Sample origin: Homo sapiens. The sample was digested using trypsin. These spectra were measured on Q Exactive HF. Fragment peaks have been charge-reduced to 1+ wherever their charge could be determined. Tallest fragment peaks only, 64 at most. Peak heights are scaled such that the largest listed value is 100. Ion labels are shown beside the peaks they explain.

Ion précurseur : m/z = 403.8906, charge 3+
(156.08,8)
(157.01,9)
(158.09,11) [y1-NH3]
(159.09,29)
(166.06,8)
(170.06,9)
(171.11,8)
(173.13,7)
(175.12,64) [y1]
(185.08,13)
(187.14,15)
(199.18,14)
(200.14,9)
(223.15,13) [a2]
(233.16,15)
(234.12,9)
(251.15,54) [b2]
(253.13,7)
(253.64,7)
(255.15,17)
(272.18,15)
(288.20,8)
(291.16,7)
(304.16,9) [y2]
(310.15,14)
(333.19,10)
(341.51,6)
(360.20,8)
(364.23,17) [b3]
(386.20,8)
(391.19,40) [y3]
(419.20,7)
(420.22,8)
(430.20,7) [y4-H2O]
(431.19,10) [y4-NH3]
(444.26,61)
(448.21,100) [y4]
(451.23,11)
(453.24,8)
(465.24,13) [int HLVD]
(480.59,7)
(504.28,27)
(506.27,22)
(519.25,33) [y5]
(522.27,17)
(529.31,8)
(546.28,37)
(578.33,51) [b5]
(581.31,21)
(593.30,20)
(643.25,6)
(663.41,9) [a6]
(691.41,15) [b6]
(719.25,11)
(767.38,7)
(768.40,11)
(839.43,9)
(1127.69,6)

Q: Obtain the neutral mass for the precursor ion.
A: Multiplying (m/z − 1.00728) by 3 gives a neutral mass of 1208.650 Da.

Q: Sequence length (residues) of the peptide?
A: Number of residues: 11.

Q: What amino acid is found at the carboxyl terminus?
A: Arginine, R.

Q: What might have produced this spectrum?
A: IHLVDLAGSER
Estimated confidence: 90%
Lower-ranked matches: LHLVDLAGSER, probability 5%

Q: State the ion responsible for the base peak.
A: m/z 448.21: y4, the last 4 residues (GSER), charge 1+.

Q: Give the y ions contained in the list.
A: y1, y2, y3, y4 and y5.